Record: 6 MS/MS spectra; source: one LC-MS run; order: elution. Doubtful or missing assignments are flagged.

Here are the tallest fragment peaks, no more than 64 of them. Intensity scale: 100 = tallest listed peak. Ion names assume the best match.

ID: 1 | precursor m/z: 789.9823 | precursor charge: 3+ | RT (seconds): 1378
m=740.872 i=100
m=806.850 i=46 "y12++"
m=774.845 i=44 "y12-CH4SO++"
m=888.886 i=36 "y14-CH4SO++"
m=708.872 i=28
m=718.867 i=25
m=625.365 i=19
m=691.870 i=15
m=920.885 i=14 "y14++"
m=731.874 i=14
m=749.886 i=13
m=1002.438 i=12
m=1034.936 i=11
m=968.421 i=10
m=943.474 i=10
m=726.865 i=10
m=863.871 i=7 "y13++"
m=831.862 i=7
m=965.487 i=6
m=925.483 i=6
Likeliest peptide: TTS(+79.97)SANNPNLM(+15.99)YQDEC(+57.02)DRR, 20% or TT(+79.97)SSANNPNLM(+15.99)YQDEC(+57.02)DRR, 15% or TTSS(+79.97)ANNPNLM(+15.99)YQDEC(+57.02)DRR, 15% or T(+79.97)TSSANNPNLM(+15.99)YQDEC(+57.02)DRR, 10% or another sequence or form, 40%
Too few site-determining ions to place the modification firmly.
Neutral mass: 2366.925 Da

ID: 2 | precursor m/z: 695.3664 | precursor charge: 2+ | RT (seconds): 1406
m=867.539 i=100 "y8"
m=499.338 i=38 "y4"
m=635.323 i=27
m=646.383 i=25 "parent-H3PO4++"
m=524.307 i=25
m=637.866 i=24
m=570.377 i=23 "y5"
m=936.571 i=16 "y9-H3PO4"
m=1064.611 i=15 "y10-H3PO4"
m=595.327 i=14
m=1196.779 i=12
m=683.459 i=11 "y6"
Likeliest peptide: LNQS(+79.97)PSLAPVKR, 99%
Neutral mass: 1388.718 Da
Stretches of unproven order: L1-S4, P5-S6, P9-R12

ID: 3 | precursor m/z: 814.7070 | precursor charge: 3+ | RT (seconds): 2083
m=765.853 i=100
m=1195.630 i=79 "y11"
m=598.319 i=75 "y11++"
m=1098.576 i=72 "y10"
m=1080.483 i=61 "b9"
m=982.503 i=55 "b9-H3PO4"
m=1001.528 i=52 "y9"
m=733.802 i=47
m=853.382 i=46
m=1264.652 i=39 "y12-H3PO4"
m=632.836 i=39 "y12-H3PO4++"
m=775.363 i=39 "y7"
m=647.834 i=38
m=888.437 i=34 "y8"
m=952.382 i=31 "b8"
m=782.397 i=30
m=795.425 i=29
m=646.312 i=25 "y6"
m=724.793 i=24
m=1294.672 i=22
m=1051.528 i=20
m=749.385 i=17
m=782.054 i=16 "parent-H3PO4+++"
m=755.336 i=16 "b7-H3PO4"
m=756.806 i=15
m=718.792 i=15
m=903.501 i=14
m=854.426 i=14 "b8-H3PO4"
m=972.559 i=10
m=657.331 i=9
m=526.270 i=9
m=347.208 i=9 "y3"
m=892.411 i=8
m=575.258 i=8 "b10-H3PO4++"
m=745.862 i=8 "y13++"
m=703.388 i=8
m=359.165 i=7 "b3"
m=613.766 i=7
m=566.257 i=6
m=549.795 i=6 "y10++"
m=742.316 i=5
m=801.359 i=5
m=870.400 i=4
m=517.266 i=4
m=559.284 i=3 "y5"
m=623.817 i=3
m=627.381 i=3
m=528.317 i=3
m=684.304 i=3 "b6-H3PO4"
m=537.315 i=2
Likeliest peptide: RSDS(+79.97)QQAVKS(+79.97)PPLLESPDATR, 85% or RS(+79.97)DSQQAVKS(+79.97)PPLLESPDATR, 15%
Too few site-determining ions to place the modification firmly.
Neutral mass: 2441.099 Da
Stretches of unproven order: R1-D3, S4-V8, P17-D18, A19-R21

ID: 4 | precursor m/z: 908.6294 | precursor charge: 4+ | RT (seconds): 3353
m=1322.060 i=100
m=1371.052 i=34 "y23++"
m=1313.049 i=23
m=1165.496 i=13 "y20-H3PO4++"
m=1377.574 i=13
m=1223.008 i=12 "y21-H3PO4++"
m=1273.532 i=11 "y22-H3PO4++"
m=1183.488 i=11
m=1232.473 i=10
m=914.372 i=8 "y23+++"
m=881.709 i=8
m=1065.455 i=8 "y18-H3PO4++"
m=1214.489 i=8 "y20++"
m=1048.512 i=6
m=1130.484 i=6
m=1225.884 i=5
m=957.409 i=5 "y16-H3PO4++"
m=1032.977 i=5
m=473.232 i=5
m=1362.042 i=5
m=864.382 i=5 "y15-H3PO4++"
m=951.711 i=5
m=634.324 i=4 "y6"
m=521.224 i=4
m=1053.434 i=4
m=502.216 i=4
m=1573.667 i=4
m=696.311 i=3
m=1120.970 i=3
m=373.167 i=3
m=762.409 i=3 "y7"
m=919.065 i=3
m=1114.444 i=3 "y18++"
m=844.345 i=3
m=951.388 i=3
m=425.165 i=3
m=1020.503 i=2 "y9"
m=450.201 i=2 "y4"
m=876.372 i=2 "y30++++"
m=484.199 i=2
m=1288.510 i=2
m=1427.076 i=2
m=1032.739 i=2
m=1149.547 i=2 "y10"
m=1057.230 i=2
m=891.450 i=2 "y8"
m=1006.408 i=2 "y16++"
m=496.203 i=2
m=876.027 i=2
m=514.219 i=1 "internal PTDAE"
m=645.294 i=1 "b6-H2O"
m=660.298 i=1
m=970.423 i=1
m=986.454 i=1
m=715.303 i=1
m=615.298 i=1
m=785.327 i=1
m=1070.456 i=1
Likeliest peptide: EFITGDVEPTDAESEWHS(+79.97)ENEEEEKLAGDMK, 90%
Neutral mass: 3630.488 Da
Stretches of unproven order: F2-E8, P9-D11, A12-E13, S14-E15, W16-E21, L26-A27, G28-K31

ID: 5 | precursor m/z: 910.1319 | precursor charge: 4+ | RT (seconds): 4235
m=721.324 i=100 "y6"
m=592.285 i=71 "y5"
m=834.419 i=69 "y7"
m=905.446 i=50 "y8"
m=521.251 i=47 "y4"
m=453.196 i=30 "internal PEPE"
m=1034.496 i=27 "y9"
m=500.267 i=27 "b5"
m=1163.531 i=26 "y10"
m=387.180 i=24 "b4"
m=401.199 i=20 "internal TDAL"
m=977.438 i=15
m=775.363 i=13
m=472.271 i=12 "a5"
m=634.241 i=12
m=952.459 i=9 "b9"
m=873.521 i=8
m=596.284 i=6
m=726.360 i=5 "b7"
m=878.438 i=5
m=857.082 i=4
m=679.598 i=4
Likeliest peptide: VTDALPEPEPPGAMAAS(+79.97)EDEEEEEEALEAMQSR, 90%
Neutral mass: 3636.498 Da
Stretches of unproven order: V1-A4, P6-E7, P8-E9, P10-E23, M30-R33

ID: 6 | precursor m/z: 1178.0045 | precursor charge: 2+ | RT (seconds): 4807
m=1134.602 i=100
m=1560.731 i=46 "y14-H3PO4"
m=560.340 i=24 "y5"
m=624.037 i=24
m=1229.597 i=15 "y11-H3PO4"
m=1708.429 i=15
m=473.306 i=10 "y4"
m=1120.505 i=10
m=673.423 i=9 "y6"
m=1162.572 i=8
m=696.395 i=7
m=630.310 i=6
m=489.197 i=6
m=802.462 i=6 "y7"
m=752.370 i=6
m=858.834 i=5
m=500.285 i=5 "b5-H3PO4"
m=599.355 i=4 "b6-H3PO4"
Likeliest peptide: FIIGS(+79.97)VSEDNS(+79.97)EDEISNLVK, 55% or FIIGSVS(+79.97)EDNS(+79.97)EDEISNLVK, 30% or FIIGS(+79.97)VS(+79.97)EDNSEDEISNLVK, 5%
Too few site-determining ions to place the modification firmly.
Neutral mass: 2353.994 Da

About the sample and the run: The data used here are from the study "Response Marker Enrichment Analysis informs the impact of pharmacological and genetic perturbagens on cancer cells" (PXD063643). Sample organism: Homo sapiens. Sample details: strain: MV4-11; material: acute myeloid leukaemia cell line cells; health: acute myeloid leukaemia; treatment: cytarabine; dose: 2 µM; time: 24 h; extract: phosphopeptide enrichment (TiO2). Proteins were proteolysed with trypsin. Measurements were performed with Q Exactive as the instrument.